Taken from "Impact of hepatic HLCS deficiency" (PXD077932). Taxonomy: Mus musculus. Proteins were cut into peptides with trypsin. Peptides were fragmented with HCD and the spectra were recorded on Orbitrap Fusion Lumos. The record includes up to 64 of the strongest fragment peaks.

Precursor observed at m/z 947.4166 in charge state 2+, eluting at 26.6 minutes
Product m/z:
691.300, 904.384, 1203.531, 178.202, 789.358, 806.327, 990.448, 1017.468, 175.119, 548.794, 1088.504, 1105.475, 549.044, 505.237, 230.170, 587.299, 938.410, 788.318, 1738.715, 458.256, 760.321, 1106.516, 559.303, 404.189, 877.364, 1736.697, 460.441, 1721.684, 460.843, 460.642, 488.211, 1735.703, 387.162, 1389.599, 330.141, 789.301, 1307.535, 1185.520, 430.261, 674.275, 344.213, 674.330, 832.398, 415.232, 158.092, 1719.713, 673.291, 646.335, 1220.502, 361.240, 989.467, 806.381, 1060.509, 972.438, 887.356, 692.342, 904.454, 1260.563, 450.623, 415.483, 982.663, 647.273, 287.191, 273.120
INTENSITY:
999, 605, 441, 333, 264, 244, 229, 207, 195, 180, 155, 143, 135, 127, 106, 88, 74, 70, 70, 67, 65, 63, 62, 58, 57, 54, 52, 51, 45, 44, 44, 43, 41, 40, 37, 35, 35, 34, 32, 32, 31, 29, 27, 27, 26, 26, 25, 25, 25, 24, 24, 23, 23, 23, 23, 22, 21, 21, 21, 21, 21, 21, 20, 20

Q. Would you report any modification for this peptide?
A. Reportable modification: yes; a TMT 6/10/11-plex tag on the N-terminus and deamidation on N10.

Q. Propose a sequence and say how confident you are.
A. (tmt)-GGNESDDLAN(deam)GETGGDR (confidence 99%)

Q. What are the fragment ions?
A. 158.092 y(1)-NH3, 175.119 y(1), 230.170 whole tag, 273.120 y(2)-NH3, 287.191 b(1), 330.141 y(3)-NH3, 344.213 b(2), 387.162 y(4)-NH3, 404.189 y(4), 430.261 a(3), 458.256 b(3), 488.211 y(5)-NH3, 505.237 y(5), 559.303 a(4), 587.299 b(4), 646.335 a(5), 673.291 y(7)-H2O, 674.275 y(7)-NH3, 674.330 b(5), 691.300 y(7), 788.318 y(8)-H2O, 789.301 y(8)-NH3, 789.358 b(6), 806.327 y(8), 877.364 y(9), 887.356 b(7)-NH3, 904.384 b(7), 938.410 p-H2O²⁺, 972.438 y(10)-H2O, 989.467 a(8), 990.448 y(10), 1017.468 b(8), 1060.509 a(9), 1088.504 b(9), 1105.475 y(11), 1185.520 b(10)-H2O, 1203.531 b(10), 1220.502 y(12), 1260.563 b(11), 1307.535 y(13), 1389.599 b(12), 1719.713 b(16)

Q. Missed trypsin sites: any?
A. No.

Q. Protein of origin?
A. Transport and Golgi organization protein 1 homolog (Mia3, Q8BI84), residues 1454 to 1470.